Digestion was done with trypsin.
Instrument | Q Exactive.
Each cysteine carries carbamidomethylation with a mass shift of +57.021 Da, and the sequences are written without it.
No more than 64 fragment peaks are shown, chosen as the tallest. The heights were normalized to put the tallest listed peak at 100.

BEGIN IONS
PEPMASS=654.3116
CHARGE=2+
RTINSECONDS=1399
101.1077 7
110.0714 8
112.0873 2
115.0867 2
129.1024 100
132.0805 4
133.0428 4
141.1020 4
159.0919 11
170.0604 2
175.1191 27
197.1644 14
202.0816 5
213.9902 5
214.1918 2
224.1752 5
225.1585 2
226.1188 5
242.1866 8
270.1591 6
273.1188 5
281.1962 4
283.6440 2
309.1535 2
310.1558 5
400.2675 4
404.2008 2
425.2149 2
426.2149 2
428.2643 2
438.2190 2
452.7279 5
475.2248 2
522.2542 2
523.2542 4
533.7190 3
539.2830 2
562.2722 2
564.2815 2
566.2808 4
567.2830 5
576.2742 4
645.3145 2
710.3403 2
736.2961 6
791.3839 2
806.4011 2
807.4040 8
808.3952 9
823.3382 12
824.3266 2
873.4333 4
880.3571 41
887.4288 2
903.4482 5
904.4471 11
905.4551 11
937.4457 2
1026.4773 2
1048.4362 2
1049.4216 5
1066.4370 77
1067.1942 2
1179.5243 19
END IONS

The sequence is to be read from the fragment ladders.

Given a precursor m/z of 654.3116 and a charge of 2+, the neutral mass equals 1306.609 Da.

y ladder as read from the C-terminus, with water plus a proton (19.018) as the base:
y1 175.1191: +156.1013 = R
y ion 475.2248: +300.1057 = a mass that would fit H + Y, or N + W
y ion 576.2742: +101.0494 = T
y ion 736.2961: +160.0219 = C(+57.02)
y ion 823.3382: +87.0421 = S
y ion 880.3571: +57.0189 = G
y ion 1066.4370: +186.0799 = W
y ion 1179.5243: +113.0873 = L/I
Beyond the last y ion, up to the whole peptide (MH+): 128.09 = K

Beginning at a proton (1.007), read the b ions from the N-terminus:
b2 242.1866: +241.1793 = a mass that would fit K + L/I
b3 428.2643: +186.0777 = W

Combined: KLWGSCT<gap 300.1057>R. These steps give only the mass of each gap. L is written for L/I.

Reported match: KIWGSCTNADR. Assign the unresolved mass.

Gap 300.1057 -> NAD (300.107)
Calculated mass 1306.609 Da; observed 1306.609 Da.

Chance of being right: 99%
Ion assignments: y9 at 1066.44; y8 at 880.36; y1 at 175.12; y10 at 1179.52; y7 at 823.34; immonium W at 159.09; b2 at 242.19; a1 at 101.11; y6 at 736.30; y9-NH3 at 1049.42; y2-NH3 at 273.12; b2-H2O at 224.18; immonium C(cam) at 133.04; y5 at 576.27; a3 at 400.27; y9^2 at 533.72; b3 at 428.26; y4 at 475.22; y9-H2O at 1048.44; b2-NH3 at 225.16; immonium R-NH3 at 112.09; a2 at 214.19; p-H2O^2 at 645.31